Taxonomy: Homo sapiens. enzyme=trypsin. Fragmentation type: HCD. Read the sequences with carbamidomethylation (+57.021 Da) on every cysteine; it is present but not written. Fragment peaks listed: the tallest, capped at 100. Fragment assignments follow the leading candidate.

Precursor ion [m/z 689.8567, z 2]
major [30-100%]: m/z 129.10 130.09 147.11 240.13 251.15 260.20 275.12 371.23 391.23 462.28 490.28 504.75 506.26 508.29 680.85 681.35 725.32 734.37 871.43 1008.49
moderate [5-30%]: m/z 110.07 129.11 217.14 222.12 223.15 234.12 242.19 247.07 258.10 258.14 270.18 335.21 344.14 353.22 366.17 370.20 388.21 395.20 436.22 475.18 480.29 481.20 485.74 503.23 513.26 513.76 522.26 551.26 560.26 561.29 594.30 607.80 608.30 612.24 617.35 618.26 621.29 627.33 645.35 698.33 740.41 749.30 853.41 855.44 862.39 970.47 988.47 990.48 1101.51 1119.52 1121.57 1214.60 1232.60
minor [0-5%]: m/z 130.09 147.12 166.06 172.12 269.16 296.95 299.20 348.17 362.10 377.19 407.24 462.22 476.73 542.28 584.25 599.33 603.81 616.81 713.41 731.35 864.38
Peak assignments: 147.11 [y1], 260.20 [y2], 391.23 [y3], 506.26 [y4], 621.29 [y5], 734.37 [y6], 871.43 [y7], 436.22 [y7++], 1008.49 [y8], 504.75 [y8++], 1121.57 [y9], 561.29 [y9++], 258.14 [b2], 371.23 [b3], 508.29 [b4], 645.35 [b5], 988.47 [b8], 1119.52 [b9], 560.26 [b9++], 1232.60 [b10], 616.81 [b10++], 129.10 [y1-H2O], 130.09 [y1-NH3], 242.19 [y2-H2O], 853.41 [y7-H2O], 990.48 [y8-H2O], 240.13 [b2-H2O], 353.22 [b3-H2O], 490.28 [b4-H2O], 627.33 [b5-H2O], 740.41 [b6-H2O], 855.44 [b7-H2O], 970.47 [b8-H2O], 485.74 [b8-H2O++], 1101.51 [b9-H2O], 551.26 [b9-H2O++], 1214.60 [b10-H2O], 607.80 [b10-H2O++], 480.29 [a4], 617.35 [a5], 680.85 [precursor-H2O++], 223.15 [internal IH-CO], 247.07 [internal DM], 251.15 [internal IH], 275.12 [internal HH], 344.14 [internal LDD], 362.10 [internal DDM], 366.17 [internal HLD], 388.21 [internal IHH], 475.18 [internal LDDM], 481.20 [internal HLDD], 503.23 [internal HHLD], 110.07 [Imm-H], 681.35 [precursor-H2O++ isotope]
Sequences that fit:
1. EKIHHLDDMLK (0.99)
PTMs: none
Calculated monoisotopic mass: 1377.7075 Da
Precursor error: -6.3 ppm
Intensity explained: 81%
Source protein: Tuftelin (TUFT1, Q9NNX1)
Protein positions: 286-296
Taxon: Homo sapiens
Observed mass: 1377.699 Da